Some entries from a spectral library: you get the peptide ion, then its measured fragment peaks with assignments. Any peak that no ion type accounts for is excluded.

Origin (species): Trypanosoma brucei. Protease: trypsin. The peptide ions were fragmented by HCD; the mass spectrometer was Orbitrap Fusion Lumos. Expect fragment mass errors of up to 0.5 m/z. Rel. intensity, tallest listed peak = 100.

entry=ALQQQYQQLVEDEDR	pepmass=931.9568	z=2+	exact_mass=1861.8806
#m/z	rel. int.	label
157.14	35	a2 or y1-H2O
175.16	44	y1
185.17	33	b2
290.19	20	y2
313.24	36	b3
402.27	16	y3-NH3
419.23	39	y3
441.23	30	b4
534.31	42	y4
569.38	14	b5
663.35	76	y5
664.28	14	y5 M+1
704.47	15	a6
762.43	69	y6
763.42	19	y6 M+1
766.99	26	y12-H2O^2
875.51	60	y7
876.49	17	y7 M+1
986.57	23	y8-NH3
1003.56	43	y8
1004.57	19	y8 M+1
1114.61	28	y9-NH3
1131.63	59	y9
1132.65	25	y9 M+1
1294.68	100	y10
1295.65	47	y10 M+1
1405.73	38	y11-NH3
1406.73	15	y11-NH3 M+1
1422.71	54	y11
1533.82	24	y12-NH3
1550.82	38	y12
1551.80	31	y12 M+1
END
Posterior probability: 0.99

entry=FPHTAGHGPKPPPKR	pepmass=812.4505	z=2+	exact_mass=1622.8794
#m/z	rel. int.	label
175.16	19	y1
217.13	5	a2
245.14	4	b2
364.22	10	b3-H2O
382.21	10	b3
400.33	3	y3
483.38	3	b4
497.41	6	y4
536.26	5	b5-H2O
554.37	4	b5
571.41	8	y11^2
577.36	3	y5-NH3
594.46	31	y5
595.41	10	y5 M+1
611.33	3	b6
622.14	13	y12^2
681.68	40	y13-H2O^2
690.65	100	y13^2
720.46	5	a7
739.19	31	y14^2
748.46	8	b7
803.39	18	p-H2O^2
805.39	5	b8
819.59	10	y7
820.66	4	y7 M+1
876.63	22	y8
877.64	7	y8 M+1
1012.67	3	b10-H2O
1013.65	11	y9
1014.63	5	y9 M+1
1030.65	9	b10
1031.57	4	b10 M+1
1070.70	16	y10
1071.65	7	y10 M+1
1141.79	19	y11
1142.82	9	y11 M+1
1225.79	3	y12-NH3
1242.81	21	y12
1243.82	10	y12 M+1
1379.89	12	y13
1380.92	9	y13 M+1
1449.90	5	b14
1450.89	5	b14 M+1
END
Posterior probability: 0.99

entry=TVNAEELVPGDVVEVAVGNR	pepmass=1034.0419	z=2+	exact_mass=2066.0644
#m/z	rel. int.	label
201.09	7	b2
315.18	7	b3
329.18	4	y3-NH3
346.25	4	y3
386.20	3	b4
445.33	3	y4
497.29	4	b5-H2O
615.37	4	y6
626.37	8	b6-H2O
644.36	6	b6
645.38	2	b6 M+1
739.42	9	b7-H2O
757.54	5	b7
839.51	3	b8-NH3
942.60	6	y9
1114.68	2	y11
1194.65	4	y12-NH3
1211.71	100	y12
1212.69	40	y12 M+1
1310.79	18	y13
1311.74	9	y13 M+1
1423.84	7	y14
1552.96	4	y15
1553.96	4	y15 M+1
1682.03	3	y16
END
Posterior probability: 0.99

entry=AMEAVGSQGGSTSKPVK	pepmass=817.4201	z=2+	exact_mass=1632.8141
#m/z	rel. int.	label
147.13	9	y1
175.11	30	a2
203.11	36	b2
332.14	46	b3
343.31	30	y3
375.26	6	a4
386.22	5	b4-NH3
403.19	49	b4
404.23	6	b4 M+1
471.42	8	y4
474.27	6	a5
502.34	8	b5
558.41	9	y5
566.97	12	y12^2
616.56	16	y13^2
652.10	16	y14^2
659.42	7	y6
707.52	6	y15-H2O^2
746.48	6	y7
774.41	5	b8
803.56	9	y8
808.47	5	p-H2O^2
860.58	33	y9
861.57	9	y9 M+1
971.65	8	y10-NH3
988.65	11	y10
989.61	5	y10 M+1
1075.64	21	y11
1076.65	9	y11 M+1
1114.69	9	y12-H2O
1132.70	100	y12
1133.66	45	y12 M+1
1231.78	29	y13
1232.73	17	y13 M+1
1302.77	13	y14
1303.81	7	y14 M+1
1431.86	7	y15
END
Posterior probability: 0.99